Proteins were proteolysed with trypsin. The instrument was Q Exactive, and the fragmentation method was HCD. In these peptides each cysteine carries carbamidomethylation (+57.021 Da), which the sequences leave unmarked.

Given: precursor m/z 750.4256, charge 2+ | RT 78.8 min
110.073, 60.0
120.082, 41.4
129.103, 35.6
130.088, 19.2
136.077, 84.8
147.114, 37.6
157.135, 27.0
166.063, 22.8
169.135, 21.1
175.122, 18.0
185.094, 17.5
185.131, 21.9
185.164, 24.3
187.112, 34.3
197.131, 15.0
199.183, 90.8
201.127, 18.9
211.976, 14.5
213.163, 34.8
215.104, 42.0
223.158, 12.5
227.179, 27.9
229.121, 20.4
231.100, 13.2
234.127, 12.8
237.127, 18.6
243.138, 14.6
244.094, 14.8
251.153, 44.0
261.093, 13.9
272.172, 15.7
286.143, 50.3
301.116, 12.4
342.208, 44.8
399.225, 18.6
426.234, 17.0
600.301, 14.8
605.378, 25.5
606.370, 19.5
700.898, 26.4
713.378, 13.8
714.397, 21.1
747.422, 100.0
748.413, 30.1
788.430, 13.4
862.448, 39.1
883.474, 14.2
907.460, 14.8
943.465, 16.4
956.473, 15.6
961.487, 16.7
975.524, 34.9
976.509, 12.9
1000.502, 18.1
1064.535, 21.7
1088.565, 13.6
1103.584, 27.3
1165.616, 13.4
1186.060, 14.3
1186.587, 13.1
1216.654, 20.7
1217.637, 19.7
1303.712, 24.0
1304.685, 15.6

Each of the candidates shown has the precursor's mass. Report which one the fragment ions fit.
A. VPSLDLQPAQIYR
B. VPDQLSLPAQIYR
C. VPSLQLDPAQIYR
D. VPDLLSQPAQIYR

Candidate C: VPSLQLDPAQIYR. b and y ions with a match: 6 for A, 4 for B, 8 for C and 4 for D.

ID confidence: 99%
Ion assignments:
ion	m/z
imm. Y	136.08
a2	169.14
y1	175.12
b2	197.13
y12++	700.90
y6	747.42
y7	862.45
y8	975.52
y9	1103.58
y10	1216.65
y11	1303.71